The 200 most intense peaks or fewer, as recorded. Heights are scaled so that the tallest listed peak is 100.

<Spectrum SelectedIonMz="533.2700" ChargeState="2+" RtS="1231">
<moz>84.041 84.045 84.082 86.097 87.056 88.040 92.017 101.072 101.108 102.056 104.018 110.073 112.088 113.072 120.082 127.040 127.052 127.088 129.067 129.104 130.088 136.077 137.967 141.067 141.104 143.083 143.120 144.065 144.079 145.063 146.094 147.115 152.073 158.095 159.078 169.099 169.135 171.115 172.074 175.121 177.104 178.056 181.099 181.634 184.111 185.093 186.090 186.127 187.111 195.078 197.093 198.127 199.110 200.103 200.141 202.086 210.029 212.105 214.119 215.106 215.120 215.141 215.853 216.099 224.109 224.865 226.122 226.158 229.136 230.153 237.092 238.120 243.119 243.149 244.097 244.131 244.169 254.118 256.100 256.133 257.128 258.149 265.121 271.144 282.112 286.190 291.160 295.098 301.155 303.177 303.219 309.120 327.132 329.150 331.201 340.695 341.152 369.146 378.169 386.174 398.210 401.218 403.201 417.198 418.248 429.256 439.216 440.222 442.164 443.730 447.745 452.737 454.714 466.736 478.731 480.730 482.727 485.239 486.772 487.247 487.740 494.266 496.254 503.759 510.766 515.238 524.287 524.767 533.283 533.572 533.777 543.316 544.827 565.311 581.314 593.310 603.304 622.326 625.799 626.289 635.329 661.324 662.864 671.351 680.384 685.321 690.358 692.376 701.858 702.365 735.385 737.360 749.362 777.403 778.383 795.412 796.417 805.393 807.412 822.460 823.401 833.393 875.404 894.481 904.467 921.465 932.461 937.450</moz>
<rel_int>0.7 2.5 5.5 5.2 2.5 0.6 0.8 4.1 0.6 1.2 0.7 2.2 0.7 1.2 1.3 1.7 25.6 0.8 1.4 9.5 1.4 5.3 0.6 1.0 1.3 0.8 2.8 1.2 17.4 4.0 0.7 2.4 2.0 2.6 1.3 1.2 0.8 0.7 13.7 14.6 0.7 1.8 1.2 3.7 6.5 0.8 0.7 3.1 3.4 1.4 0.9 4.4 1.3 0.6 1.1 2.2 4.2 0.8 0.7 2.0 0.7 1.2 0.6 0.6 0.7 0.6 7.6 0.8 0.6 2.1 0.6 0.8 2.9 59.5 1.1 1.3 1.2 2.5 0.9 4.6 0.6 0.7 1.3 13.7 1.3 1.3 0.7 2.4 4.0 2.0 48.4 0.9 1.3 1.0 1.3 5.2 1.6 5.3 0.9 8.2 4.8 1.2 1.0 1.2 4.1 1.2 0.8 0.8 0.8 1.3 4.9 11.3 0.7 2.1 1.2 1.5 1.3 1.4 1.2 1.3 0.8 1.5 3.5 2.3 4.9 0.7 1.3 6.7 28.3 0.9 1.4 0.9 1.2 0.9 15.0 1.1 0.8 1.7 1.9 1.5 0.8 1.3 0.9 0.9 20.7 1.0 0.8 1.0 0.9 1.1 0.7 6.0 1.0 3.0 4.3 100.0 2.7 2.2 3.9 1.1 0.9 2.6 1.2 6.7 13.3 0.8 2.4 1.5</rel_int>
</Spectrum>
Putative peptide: [Carbamidomethyl]-NVDVYDKR, 80%
Marked peaks: y1 175.12 | y2 303.22 | y3 418.25 | y4 581.31 | y4^2+ 291.16 | y5 680.38 | y5^2+ 340.70 | y6 795.41 | y6^2+ 398.21 | y7 894.48 | y7^2+ 447.75 | b1 172.07 | b2 271.14 | b3 386.17 | b4 485.24 | y1-NH3 158.10 | y2-NH3 286.19 | y3-NH3 401.22 | y6-H2O 777.40 | y6-NH3 778.38 | b2-NH3 254.12 | b3-NH3 369.15 | a1 144.08 | a2 243.15 | prec-NH3^2+ 524.77 | int(VD-CO) 187.11 | int(VD) 215.11 | int(DK) 244.13 | int(DVY) 378.17 | imm K-NH3 84.08 | imm N 87.06 | imm D 88.04 | imm K 101.11 | imm R-NH3 112.09 | imm Y 136.08 | y6 M+1 796.42

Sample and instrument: The analysed material came from Mus musculus. Experimental condition: material: keratinocytes; genotype: Cre-inducible TurboID-MAP3K1 transgenic. Digest: trypsin. Peptides were fragmented with HCD and the spectra were recorded on Orbitrap Eclipse.